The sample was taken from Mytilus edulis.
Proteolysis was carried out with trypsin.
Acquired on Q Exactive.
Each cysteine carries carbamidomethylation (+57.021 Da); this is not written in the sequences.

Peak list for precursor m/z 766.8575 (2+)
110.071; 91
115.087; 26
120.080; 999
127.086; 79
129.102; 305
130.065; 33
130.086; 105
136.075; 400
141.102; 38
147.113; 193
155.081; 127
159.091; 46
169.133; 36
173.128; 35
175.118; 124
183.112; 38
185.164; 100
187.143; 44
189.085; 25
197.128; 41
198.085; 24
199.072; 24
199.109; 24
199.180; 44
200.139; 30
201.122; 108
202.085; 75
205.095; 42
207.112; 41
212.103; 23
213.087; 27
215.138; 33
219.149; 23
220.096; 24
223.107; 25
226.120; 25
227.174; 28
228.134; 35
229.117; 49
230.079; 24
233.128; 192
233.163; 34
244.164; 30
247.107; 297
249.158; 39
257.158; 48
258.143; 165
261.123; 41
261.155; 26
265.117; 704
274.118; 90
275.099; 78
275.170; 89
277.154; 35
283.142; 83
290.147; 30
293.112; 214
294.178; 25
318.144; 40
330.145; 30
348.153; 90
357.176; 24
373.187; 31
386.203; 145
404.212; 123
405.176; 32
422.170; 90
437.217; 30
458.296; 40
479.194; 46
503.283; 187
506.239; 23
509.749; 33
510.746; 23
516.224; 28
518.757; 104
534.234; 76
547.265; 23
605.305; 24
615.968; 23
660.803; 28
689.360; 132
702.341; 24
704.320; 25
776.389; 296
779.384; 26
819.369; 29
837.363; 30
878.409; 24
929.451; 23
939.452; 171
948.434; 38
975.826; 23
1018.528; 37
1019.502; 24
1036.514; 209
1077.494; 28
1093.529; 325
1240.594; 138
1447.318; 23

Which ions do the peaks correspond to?
y1 +K	147.113
y2 +Q	275.170
y3 +E	404.212
y4 +V	503.283
y5 +W	689.360
y6 +S	776.389
y7 +Y	939.452
y8 +P	1036.514
y8(2+)	518.757
y9 +G	1093.529
y9(2+)	547.265
y10 +F	1240.594
y11(2+) +Y	702.341
b2 +EY	293.112
y1-18	129.102
y1-17	130.086
y2-18	257.158
y2-17	258.143
y3-18	386.203
y8-18(2+)	509.749
b2-18	275.099
b3-18	422.170
b4-18	479.194
a2	265.117
int. GP-28	127.086
int. GP	155.081
int. VE-28	201.122
int. FG	205.095
int. VE	229.117
int. PY-28	233.128
int. PY	261.123
int. SW	274.118
int. GPY	318.144
int. PYS-18	330.145
int. PYS	348.153
int. VEQ	357.176
int. SWV	373.187
int. GPYS	405.176
int. PYSW	534.234
immonium F	120.080
immonium Y	136.075
immonium W	159.091

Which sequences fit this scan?
1) EYFGPYSWVEQK, probability 99%

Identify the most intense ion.
The signal at m/z 120.080 is annotated immonium F: the immonium ion of phenylalanine.